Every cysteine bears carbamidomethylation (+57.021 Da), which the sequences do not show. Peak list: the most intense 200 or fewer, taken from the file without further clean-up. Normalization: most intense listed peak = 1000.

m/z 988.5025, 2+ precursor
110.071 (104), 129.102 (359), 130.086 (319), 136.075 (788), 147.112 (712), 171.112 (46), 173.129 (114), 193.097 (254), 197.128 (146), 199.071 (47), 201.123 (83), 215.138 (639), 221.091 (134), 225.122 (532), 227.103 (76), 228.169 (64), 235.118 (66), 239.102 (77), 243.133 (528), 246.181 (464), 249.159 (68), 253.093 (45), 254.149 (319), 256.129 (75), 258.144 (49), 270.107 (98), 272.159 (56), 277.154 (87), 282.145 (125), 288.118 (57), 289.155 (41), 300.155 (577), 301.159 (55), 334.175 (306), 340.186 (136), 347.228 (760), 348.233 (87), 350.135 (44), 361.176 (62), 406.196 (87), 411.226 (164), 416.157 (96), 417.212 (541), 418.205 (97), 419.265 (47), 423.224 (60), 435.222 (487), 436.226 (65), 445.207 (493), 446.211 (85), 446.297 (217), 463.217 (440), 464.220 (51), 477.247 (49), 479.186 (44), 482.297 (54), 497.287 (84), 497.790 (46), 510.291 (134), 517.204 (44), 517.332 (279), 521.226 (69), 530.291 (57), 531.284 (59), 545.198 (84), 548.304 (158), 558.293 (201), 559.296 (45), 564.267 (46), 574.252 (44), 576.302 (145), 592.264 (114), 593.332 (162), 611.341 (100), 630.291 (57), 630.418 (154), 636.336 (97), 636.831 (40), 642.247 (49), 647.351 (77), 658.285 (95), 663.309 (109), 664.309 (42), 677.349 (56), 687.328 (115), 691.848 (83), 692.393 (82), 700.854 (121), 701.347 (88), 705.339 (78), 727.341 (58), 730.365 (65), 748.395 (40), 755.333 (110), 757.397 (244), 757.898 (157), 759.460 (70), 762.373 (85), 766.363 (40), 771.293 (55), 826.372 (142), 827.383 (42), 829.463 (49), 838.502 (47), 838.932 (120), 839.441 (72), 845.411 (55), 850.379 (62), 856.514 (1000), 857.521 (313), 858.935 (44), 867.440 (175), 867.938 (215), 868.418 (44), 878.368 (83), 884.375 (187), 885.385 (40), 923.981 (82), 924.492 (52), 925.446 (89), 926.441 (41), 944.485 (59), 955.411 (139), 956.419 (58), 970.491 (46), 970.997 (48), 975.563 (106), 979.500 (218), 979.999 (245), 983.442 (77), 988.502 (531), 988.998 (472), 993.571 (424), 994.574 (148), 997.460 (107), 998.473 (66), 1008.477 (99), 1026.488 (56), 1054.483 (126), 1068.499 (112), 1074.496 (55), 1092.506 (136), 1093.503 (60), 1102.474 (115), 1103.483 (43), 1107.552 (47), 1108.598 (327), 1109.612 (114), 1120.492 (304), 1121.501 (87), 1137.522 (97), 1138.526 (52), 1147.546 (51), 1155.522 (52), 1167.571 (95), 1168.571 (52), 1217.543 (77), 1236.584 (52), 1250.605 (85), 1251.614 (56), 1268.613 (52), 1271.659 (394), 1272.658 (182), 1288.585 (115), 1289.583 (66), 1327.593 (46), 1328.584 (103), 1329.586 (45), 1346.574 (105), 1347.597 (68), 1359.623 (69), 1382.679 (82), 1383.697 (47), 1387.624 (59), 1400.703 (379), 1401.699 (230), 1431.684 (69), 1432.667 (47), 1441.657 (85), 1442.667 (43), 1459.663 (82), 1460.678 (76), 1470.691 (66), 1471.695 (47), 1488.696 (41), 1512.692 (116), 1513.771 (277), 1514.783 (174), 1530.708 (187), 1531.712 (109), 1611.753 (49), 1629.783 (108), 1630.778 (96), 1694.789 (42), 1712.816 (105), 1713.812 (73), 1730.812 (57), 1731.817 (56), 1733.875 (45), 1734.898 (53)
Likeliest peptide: ELGYLEYDHPEIAVTVK (confidence 0.99)
Chemical formula: C91H138N20O29
Calculated monoisotopic mass: 1974.9939 Da
Error: -1.7 ppm
Share of listed intensity explained: 73%
Peak assignments:
110.071 → H immonium
129.102 → y1-H2O
130.086 → y1-NH3
136.075 → Y immonium
147.112 → y1
171.112 → LG internal
173.129 → VT-CO internal
193.097 → GY-CO internal
201.123 → VT internal
215.138 → a2
221.091 → GY internal
225.122 → b2-H2O
227.103 → PE internal
228.169 → y2-H2O
235.118 → HP internal
243.133 → b2
246.181 → y2
249.159 → YL-CO internal
253.093 → DH internal
272.159 → a3
277.154 → YL internal
282.145 → b3-H2O
300.155 → b3
301.159 → b3 13C
334.175 → LGY internal
340.186 → PEI internal
347.228 → y3
348.233 → y3 13C
406.196 → YLE internal
411.226 → PEIA internal
416.157 → YDH internal
435.222 → a4
436.226 → a4 13C
445.207 → b4-H2O
446.211 → b4-H2O 13C
446.297 → y4
463.217 → b4
464.220 → b4 13C
477.247 → HPEI internal
479.186 → DHPE internal
497.287 → y9++
497.790 → y9++ 13C
510.291 → PEIAV internal
517.332 → y5
521.226 → LEYD internal
545.198 → EYDH internal
548.304 → a5
558.293 → b5-H2O
559.296 → b5-H2O 13C
576.302 → b5
611.341 → PEIAVT internal
630.418 → y6
636.336 → y11++
677.349 → a6
687.328 → b6-H2O
691.848 → y12-H2O++
700.854 → y12++
705.339 → b6
748.395 → y13-H2O++
757.397 → y13++
757.898 → y13++ 13C
759.460 → y7
838.502 → y8-H2O
838.932 → y14++
839.441 → y14++ 13C
856.514 → y8
857.521 → y8 13C
867.440 → y15++
867.938 → y15++ 13C
923.981 → y16++
975.563 → y9-H2O
979.500 → precursor-H2O++
979.999 → precursor-H2O++ 13C
983.442 → b8
988.502 → precursor++
988.998 → precursor++ 13C
993.571 → y9
994.574 → y9 13C
1102.474 → b9-H2O
1103.483 → b9-H2O 13C
1108.598 → y10
1120.492 → b9
1121.501 → b9 13C
1217.543 → b10
1271.659 → y11
1272.658 → y11 13C
1328.584 → b11-H2O
1329.586 → b11-H2O 13C
1400.703 → y12
1401.699 → y12 13C
1431.684 → a12
1441.657 → b12-H2O
1442.667 → b12-H2O 13C
1459.663 → b12
1460.678 → b12 13C
1512.692 → b13-H2O
1530.708 → b13
1531.712 → b13 13C
1611.753 → b14-H2O
1629.783 → b14
1630.778 → b14 13C
1712.816 → b15-H2O
1713.812 → b15-H2O 13C
1730.812 → b15
1731.817 → b15 13C
1733.875 → y15

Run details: Sample conditions: run type: standard. For these spectra the fragmentation method was HCD. The peptides are synthetic standards.